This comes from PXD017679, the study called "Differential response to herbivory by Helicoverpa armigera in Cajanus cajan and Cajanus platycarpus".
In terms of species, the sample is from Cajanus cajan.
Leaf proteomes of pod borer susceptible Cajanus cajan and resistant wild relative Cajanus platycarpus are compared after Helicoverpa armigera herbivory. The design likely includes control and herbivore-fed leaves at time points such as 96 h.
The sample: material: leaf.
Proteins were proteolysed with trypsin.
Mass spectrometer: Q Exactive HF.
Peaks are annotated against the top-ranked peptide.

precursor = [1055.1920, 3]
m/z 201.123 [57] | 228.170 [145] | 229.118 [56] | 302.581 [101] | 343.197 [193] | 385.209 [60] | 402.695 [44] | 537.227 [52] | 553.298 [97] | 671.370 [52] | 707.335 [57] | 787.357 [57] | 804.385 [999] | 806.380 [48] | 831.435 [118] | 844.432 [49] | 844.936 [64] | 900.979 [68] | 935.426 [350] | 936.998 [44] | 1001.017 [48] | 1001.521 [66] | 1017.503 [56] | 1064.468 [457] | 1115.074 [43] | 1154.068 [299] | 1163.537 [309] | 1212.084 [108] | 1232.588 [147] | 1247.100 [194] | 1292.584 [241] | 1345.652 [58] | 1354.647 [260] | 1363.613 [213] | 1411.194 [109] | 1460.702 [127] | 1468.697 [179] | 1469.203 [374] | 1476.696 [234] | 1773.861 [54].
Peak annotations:
201.123: internal-IS
228.170: b2
229.118: internal-DI
343.197: b3
402.695: y7++
537.227: y4
671.370: b6
707.335: y6
787.357: y7-NH3
804.385: y7
844.432: b15++
844.936: b15++ 13C
900.979: b16++
935.426: y8
1001.017: b18++
1001.521: b18++ 13C
1064.468: y9
1115.074: b20++
1154.068: y20++
1163.537: y10
1247.100: y22++
1292.584: y11
1354.647: y24++
1363.613: y12
1411.194: y25++
1468.697: y26++
1469.203: y26++ 13C
1476.696: y13
Candidate sequences:
#1 VKDISQADFGRLELDLAEVEMPGLMAC[Carbamidomethyl]R: 0.99
Elemental formula: C135H223N37O44S3
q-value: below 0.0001
Species: Cajanus cajan
Neutral mass: 3162.554 Da